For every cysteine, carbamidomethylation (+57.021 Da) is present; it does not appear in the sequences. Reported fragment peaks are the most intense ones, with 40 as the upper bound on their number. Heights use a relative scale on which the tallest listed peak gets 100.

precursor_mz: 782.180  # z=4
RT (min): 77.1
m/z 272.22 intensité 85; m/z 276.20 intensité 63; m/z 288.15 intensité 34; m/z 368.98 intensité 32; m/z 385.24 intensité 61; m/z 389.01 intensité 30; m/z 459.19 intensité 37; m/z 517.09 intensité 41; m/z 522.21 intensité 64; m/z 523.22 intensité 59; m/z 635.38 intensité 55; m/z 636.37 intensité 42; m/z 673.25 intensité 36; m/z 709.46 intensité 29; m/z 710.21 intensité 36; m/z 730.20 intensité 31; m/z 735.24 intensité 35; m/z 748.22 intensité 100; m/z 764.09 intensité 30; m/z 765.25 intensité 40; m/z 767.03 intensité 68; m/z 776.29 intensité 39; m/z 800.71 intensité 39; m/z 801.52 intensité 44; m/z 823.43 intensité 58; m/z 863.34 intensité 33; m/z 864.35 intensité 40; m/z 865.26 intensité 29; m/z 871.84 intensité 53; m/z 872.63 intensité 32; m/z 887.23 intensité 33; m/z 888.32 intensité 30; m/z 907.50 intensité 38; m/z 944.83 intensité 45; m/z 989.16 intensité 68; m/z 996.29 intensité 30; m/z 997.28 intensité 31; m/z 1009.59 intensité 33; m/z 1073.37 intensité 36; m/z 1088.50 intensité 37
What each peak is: b2 276.20, y2 288.15, y17(2+) 871.84, y18(2+) 907.50, y19(2+) 989.16
Candidates, best first:
1. FQTGTPAFISVYAAAAALSLLNHIGVSHIR (strong)
Intensity explained: 15%
Source protein: Uncharacterized aminotransferase YcbU (ycbU, P42253)
Taxon: Bacillus subtilis
Precursor neutral mass: 3124.691 Da
Stretches of unproven order: F1-Q2, T3-V11, A14-H28, I29-R30

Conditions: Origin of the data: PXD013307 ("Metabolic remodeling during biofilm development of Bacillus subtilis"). The sample is from Bacillus subtilis subsp. subtilis NCIB 3610 = ATCC 6051 = DSM 10. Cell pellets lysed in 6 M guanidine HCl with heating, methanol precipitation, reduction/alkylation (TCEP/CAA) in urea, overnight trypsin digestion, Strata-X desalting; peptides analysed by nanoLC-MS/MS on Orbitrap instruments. Conditions of this sample: strain: NCIB 3610; material: pellicle biofilm cells; time: 28 h. Protein cleavage by trypsin. MS/MS fragmentation: HCD. Fragment tolerance: 0.5 m/z.